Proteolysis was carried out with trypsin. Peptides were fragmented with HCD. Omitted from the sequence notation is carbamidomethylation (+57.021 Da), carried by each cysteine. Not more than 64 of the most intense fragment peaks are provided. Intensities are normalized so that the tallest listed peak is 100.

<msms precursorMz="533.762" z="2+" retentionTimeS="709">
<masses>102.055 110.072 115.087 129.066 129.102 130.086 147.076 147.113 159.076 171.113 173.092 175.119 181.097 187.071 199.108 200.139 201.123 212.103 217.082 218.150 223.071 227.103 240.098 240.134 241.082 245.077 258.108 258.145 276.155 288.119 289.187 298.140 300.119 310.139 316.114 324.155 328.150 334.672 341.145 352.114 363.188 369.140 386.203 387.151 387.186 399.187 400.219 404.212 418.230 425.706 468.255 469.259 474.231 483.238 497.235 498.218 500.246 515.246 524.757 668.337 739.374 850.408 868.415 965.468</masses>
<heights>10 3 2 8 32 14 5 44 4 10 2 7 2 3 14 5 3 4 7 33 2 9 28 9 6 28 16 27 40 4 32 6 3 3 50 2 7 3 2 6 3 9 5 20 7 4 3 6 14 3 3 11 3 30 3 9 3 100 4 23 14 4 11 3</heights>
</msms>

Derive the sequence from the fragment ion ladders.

The precursor has m/z 533.762 and charge 2+, which gives a neutral mass of 1065.509 Da.

We read the y series from the C-terminus, starting from water plus a proton (19.018):
y1 147.113: +128.095 = K
y2 276.155: +129.042 = E
y3 363.188: +87.033 = S
y4 500.246: +137.058 = H
y6 668.337: +168.091 = tentatively A + P, order unknown
y7 739.374: +71.037 = A
y8 868.415: +129.041 = E
y9 965.468: +97.053 = P
From the end of the y ladder to the whole peptide (MH+): 101.05 = T

b ions: N-terminus first, starting mass one proton (1.007):
b2 199.108: +198.101 = tentatively P + T, order unknown
b3 328.150: +129.042 = E
b4 399.187: +71.037 = A

The steps fix TPEA[168.091 Da]HSEK, where a mass stands for residues that they leave open.

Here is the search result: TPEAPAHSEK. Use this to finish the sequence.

168.091: PA, 168.090 by calculation
Calculated mass 1065.509 Da; observed 1065.509 Da.

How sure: 0.99
Assigned peaks:
147.113,y1
276.155,y2
363.188,y3
500.246,y4
668.337,y6
334.672,y6 2+
739.374,y7
868.415,y8
965.468,y9
483.238,y9 2+
199.108,b2
328.150,b3
399.187,b4
129.102,y1-H2O
130.086,y1-NH3
258.145,y2-H2O
850.408,y8-H2O
425.706,y8-H2O 2+
474.231,y9-H2O 2+
181.097,b2-H2O
310.139,b3-H2O
387.186,b8-H2O 2+
171.113,a2
524.757,parent-H2O 2+
240.134,internal APA
298.140,internal PEA
102.055,immonium E
110.072,immonium H